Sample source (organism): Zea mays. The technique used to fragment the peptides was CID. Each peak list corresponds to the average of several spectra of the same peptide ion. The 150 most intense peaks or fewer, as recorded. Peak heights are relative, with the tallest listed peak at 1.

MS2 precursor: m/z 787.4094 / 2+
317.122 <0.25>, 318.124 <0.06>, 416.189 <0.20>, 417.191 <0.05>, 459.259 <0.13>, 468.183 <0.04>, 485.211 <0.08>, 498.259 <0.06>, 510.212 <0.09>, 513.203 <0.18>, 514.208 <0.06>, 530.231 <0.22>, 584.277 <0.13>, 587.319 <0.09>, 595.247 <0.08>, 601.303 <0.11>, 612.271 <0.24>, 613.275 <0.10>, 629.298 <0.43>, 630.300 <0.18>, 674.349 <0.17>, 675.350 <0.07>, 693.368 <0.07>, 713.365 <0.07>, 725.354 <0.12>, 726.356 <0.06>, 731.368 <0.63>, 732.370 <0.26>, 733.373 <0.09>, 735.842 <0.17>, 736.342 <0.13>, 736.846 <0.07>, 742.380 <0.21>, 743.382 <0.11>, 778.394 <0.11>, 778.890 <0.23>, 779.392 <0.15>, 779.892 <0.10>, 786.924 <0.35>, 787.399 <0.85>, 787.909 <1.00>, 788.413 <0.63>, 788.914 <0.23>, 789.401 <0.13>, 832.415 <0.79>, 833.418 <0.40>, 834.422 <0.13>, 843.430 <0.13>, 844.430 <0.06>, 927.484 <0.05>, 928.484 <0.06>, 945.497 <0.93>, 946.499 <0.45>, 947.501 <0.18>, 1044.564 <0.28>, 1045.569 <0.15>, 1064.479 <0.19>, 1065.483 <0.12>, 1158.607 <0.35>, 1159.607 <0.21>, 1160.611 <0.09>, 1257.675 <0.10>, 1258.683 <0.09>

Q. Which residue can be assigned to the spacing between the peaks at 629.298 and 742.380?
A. Gap of 113.082 observed, consistent with residue mass 113.084 for leucine or isoleucine (L/I).

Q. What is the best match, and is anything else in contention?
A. MGQVNVLTGSQGQVR (confidence 0.99)

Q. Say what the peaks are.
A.
| m/z | ion |
|---|---|
| 317.12 | b3 |
| 318.12 | b3 M+1 |
| 416.19 | b4 |
| 417.19 | b4 M+1 |
| 459.26 | y4 |
| 513.20 | b5-NH3 |
| 514.21 | b5-NH3 M+1 |
| 530.23 | b5 |
| 587.32 | y5 |
| 601.30 | a6 |
| 612.27 | b6-NH3 |
| 613.28 | b6-NH3 M+1 |
| 629.30 | b6 |
| 630.30 | b6 M+1 |
| 674.35 | y6 |
| 675.35 | y6 M+1 |
| 693.37 | y13²⁺ |
| 725.35 | b7-NH3 |
| 726.36 | b7-NH3 M+1 |
| 731.37 | y7 |
| 732.37 | y7 M+1 |
| 733.37 | y7 M+2 |
| 742.38 | b7 |
| 743.38 | b7 M+1 |
| 778.39 | p-H2O²⁺ |
| 778.89 | p-NH3²⁺ |
| 779.39 | p-NH3²⁺ M+1 |
| 779.89 | p-NH3²⁺ M+2 |
| 787.40 | p²⁺ |
| 787.91 | p²⁺ M+1 |
| 788.41 | p²⁺ M+2 |
| 788.91 | p²⁺ M+3 |
| 832.42 | y8 |
| 833.42 | y8 M+1 |
| 834.42 | y8 M+2 |
| 843.43 | b8 |
| 844.43 | b8 M+1 |
| 927.48 | y9-H2O |
| 945.50 | y9 |
| 946.50 | y9 M+1 |
| 947.50 | y9 M+2 |
| 1044.56 | y10 |
| 1045.57 | y10 M+1 |
| 1158.61 | y11 |
| 1159.61 | y11 M+1 |
| 1160.61 | y11 M+2 |
| 1257.68 | y12 |
| 1258.68 | y12 M+1 |

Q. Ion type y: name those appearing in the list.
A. y4, y5, y6, y7, y8, y9, y10, y11, y12 and y13.

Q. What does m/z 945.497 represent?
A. m/z 945.497 = y9; the last 9 residues (LTGSQGQVR), charge 1+.